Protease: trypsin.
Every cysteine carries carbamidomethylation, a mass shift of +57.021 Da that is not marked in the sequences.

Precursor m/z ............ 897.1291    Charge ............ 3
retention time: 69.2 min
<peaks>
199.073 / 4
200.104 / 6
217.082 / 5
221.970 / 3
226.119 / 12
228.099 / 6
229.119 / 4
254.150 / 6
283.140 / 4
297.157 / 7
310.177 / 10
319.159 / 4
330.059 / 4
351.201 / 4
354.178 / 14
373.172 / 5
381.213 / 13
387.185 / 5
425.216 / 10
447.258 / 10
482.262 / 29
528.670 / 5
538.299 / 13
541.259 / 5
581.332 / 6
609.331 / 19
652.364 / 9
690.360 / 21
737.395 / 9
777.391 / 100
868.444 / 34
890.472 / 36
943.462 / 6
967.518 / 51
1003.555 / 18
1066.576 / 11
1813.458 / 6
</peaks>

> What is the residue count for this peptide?
It has 27 residues.

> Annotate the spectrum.
310.177 [y2 +YK] | 381.213 [y3 +A] | 482.262 [y4 +T] | 581.332 [y5 +V] | 652.364 [y6 +A] | 868.444 [y8 +SE] | 967.518 [y9 +V] | 1066.576 [y10 +V] | 283.140 [b3 +GPQ] | 354.178 [b4 +A] | 425.216 [b5 +A] | 538.299 [b6 +L] | 609.331 [b7 +A] | 737.395 [b8 +Q] | 199.073 [internal-SE-H2O] | 200.104 [internal-QA] | 217.082 [internal-SE] | 226.119 [internal-PQ] | 229.119 [internal-LD] | 297.157 [internal-PQA] | 373.172 [internal-SGLD] | 387.185 [internal-VSEA]

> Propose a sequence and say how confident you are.
GPQAALAQISGLDANSEVVSEAVTAYK, probability 0.99

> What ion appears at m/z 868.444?
m/z 868.444: y8, the last 8 residues (SEAVTAYK), charge 1+.

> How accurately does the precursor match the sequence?
Using the theoretical m/z of 897.1275, one obtains an error of +1.8 ppm.

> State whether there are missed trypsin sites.
Zero missed sites.

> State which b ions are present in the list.
b3, b4, b5, b6, b7 and b8.